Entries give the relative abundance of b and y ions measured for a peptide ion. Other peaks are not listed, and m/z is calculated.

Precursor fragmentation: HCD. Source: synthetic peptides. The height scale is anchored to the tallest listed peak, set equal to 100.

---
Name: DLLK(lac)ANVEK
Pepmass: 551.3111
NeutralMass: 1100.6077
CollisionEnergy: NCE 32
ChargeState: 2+
productMz: [147.113, 229.118, 276.155, 342.202, 375.224, 380.714, 437.256, 489.267, 493.798, 542.318, 560.304, 613.356, 727.398, 760.420, 826.467, 873.504]
height: [20, 100, 19, 12, 14, 6, 35, 20, 2, 8, 76, 1, 2, 83, 1, 57]
ion: ["y1+", "b2+", "y2+", "b3+", "y3+", "y6++", "y7++", "y4+", "y8++", "b4+", "y5+", "b5+", "b6+", "y6+", "b7+", "y7+"]

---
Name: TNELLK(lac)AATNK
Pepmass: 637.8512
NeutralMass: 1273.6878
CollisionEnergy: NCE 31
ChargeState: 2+
productMz: [147.113, 216.098, 261.156, 345.140, 362.203, 433.241, 457.253, 458.225, 504.278, 571.309, 704.394, 817.478, 913.499, 930.562, 1059.604]
height: [60, 75, 25, 87, 41, 55, 9, 37, 39, 7, 74, 100, 2, 32, 19]
ion: ["y1+", "b2+", "y2+", "b3+", "y3+", "y4+", "b8++", "b4+", "y5+", "b5+", "y6+", "y7+", "b8+", "y8+", "y9+"]

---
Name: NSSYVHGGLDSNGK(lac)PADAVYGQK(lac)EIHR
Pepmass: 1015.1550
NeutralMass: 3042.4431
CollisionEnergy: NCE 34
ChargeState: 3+
productMz: [175.119, 202.082, 289.114, 312.178, 425.262, 452.178, 470.254, 551.246, 551.786, 554.305, 636.838, 688.305, 745.326, 754.421, 778.397, 802.348, 882.479, 915.432, 921.916, 939.501, 1030.459, 1102.564, 1117.491, 1178.580, 1201.632, 1231.534, 1247.109, 1272.670, 1288.555, 1387.696, 1458.734, 1488.671, 1555.786]
height: [26, 11, 3, 23, 16, 4, 6, 3, 15, 12, 2, 16, 10, 14, 15, 5, 8, 6, 2, 62, 13, 100, 6, 2, 29, 8, 4, 27, 32, 20, 9, 37, 81]
ion: ["y1+", "b2+", "b3+", "y2+", "y3+", "b4+", "y7++", "b5+", "y8++", "y4+", "y10++", "b6+", "b7+", "y5+", "y13++", "b8+", "y6+", "b9+", "b18++", "y7+", "b10+", "y8+", "b11+", "y21++", "y9+", "b12+", "y22++", "y10+", "b13+", "y11+", "y12+", "b14+", "y13+"]

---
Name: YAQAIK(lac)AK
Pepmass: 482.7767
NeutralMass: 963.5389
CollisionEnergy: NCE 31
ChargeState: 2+
productMz: [147.113, 218.150, 235.108, 266.179, 363.166, 365.727, 401.245, 418.266, 434.203, 531.350, 547.287, 602.387, 730.446, 801.483]
height: [27, 42, 69, 5, 31, 10, 5, 76, 15, 65, 5, 100, 78, 66]
ion: ["y1+", "y2+", "b2+", "y4++", "b3+", "y6++", "y7++", "y3+", "b4+", "y4+", "b5+", "y5+", "y6+", "y7+"]

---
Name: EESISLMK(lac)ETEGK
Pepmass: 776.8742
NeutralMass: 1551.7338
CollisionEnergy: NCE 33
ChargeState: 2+
productMz: [147.113, 204.134, 259.092, 333.177, 346.124, 434.225, 563.267, 763.383, 894.424, 1007.508, 1094.540, 1294.656]
height: [28, 19, 29, 8, 19, 34, 25, 35, 53, 29, 100, 30]
ion: ["y1+", "y2+", "b2+", "y3+", "b3+", "y4+", "y5+", "y6+", "y7+", "y8+", "y9+", "y11+"]

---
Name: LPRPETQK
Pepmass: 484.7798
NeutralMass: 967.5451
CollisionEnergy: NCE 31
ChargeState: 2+
productMz: [147.113, 211.144, 275.171, 347.698, 367.245, 376.219, 411.727, 428.238, 505.262, 593.341, 602.314, 694.388, 758.416, 822.447, 855.468]
height: [100, 5, 6, 10, 19, 18, 13, 42, 1, 30, 10, 35, 9, 56, 26]
ion: ["y1+", "b2+", "y2+", "b6++", "b3+", "y3+", "b7++", "y7++", "y4+", "b5+", "y5+", "b6+", "y6+", "b7+", "y7+"]

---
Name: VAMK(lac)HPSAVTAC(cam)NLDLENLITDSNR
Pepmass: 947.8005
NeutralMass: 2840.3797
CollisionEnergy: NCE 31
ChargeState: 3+
productMz: [171.113, 175.119, 302.153, 353.180, 376.194, 491.221, 502.269, 639.328, 645.320, 705.353, 758.884, 818.437, 823.413, 834.398, 838.899, 894.450, 932.480, 955.461, 993.519, 1061.522, 1094.566, 1102.037, 1165.603, 1174.606, 1176.090, 1277.120, 1289.633, 1325.634, 1439.677]
height: [27, 100, 11, 5, 60, 61, 20, 31, 21, 65, 12, 24, 20, 18, 1, 14, 89, 11, 53, 31, 22, 4, 6, 18, 1, 2, 71, 8, 11]
ion: ["b2+", "y1+", "b3+", "y6++", "y3+", "y4+", "b4+", "b5+", "y11++", "y6+", "y13++", "y7+", "b7+", "b15++", "y14++", "b8+", "y8+", "b17++", "b9+", "y9+", "b10+", "y20++", "b11+", "y10+", "b21++", "b23++", "y11+", "b12+", "b13+"]

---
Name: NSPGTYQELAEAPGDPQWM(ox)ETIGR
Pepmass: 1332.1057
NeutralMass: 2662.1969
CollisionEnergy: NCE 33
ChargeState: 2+
productMz: [175.119, 232.140, 446.272, 575.315, 1133.541, 1402.642]
height: [15, 16, 10, 12, 100, 44]
ion: ["y1+", "y2+", "y4+", "y5+", "y9+", "y12+"]